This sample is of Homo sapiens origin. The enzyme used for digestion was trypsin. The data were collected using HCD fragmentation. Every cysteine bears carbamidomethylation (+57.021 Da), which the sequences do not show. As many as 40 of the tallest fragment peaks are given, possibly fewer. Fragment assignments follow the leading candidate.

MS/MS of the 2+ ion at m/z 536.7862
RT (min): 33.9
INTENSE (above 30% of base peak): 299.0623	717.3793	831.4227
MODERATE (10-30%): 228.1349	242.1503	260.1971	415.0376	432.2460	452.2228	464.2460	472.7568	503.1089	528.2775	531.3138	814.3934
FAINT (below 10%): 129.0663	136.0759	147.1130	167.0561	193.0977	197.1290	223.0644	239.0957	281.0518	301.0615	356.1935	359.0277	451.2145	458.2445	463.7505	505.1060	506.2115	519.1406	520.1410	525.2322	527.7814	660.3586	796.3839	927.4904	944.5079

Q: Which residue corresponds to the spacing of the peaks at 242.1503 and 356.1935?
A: The difference is 114.0432, which corresponds to asparagine (N), residue mass 114.0429.

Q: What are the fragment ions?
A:
* 831.4227 = y8
* 717.3793 = y7
* 472.7568 = y9(2+)
* 242.1503 = b3
* 531.3138 = y5
* 432.2460 = y4
* 814.3934 = y8-NH3
* 260.1971 = y2
* 528.2775 = precursor-NH3(2+)
* 228.1349 = int(IN)
* 464.2460 = y9-NH3(2+)
* 944.5079 = y9
* 660.3586 = y6
* 463.7505 = y9-H2O(2+)
* 527.7814 = precursor-H2O(2+)
* 129.0663 = b2
* 525.2322 = b6-NH3
* 147.1130 = y1
* 356.1935 = b4

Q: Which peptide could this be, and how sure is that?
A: GAINGEVGDLK (confidence 99%)